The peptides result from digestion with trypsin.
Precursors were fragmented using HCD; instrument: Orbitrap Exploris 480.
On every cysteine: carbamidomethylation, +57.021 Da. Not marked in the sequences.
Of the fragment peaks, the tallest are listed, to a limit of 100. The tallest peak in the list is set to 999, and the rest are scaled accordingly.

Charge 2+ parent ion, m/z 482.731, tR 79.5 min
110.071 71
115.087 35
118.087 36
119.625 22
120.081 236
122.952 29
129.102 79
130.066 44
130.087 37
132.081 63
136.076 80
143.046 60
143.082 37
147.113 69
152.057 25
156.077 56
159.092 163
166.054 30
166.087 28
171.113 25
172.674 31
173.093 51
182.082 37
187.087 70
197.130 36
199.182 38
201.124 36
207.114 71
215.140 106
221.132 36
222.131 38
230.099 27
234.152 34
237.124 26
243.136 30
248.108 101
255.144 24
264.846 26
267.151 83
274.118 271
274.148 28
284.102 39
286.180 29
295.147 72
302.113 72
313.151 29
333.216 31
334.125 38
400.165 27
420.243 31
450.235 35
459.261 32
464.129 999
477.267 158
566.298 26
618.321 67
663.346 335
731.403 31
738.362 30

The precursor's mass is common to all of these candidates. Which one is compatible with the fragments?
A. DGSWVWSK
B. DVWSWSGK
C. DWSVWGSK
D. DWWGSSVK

Best fit: D

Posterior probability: 0.98
What each peak is: 147.113 (y_1); 333.216 (y_3); 420.243 (y_4); 477.267 (y_5); 663.346 (y_6); 302.113 (b_2); 129.102 (y_1-H2O); 130.087 (y_1-NH3); 459.261 (y_5-H2O); 284.102 (b_2-H2O); 274.118 (a_2); 159.092 (immonium W)